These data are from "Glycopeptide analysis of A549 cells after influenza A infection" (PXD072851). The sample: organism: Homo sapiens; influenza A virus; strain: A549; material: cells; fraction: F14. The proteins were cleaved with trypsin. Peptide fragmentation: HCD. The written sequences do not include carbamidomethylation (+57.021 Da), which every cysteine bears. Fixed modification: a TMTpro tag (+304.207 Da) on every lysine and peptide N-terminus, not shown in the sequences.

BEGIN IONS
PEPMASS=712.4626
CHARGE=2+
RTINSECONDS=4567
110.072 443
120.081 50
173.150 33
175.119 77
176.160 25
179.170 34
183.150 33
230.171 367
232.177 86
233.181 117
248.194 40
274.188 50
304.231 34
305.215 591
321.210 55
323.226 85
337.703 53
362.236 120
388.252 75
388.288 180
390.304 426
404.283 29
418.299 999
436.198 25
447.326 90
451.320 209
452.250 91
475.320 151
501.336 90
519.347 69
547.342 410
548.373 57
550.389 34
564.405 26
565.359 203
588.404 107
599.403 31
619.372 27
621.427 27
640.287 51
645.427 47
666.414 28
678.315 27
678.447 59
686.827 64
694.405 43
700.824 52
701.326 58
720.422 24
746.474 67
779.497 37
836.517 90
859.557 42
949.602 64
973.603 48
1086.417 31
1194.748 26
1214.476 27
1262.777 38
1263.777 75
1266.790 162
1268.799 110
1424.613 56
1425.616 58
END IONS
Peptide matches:
#1 GILGTLNK [99%]
PTMs: only the fixed ones; Molecular formula: C52[13C]14H116N12[15N]4O17; Precursor error: +3.6 ppm; Share of listed intensity explained: 27%; Bond coverage: 7 of 7; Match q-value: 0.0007; Protein's organism: Homo sapiens; Neutral mass: 1422.911 Da; Order taken from the database: none
Labelled peaks:
mz,ion
305.215,tag ion
362.236,b1
447.326,a2
451.320,y1
475.320,b2
565.359,y2
588.404,b3
645.427,b4
678.447,y3
746.474,b5
779.497,y4
836.517,y5
859.557,b6
949.602,y6
973.603,b7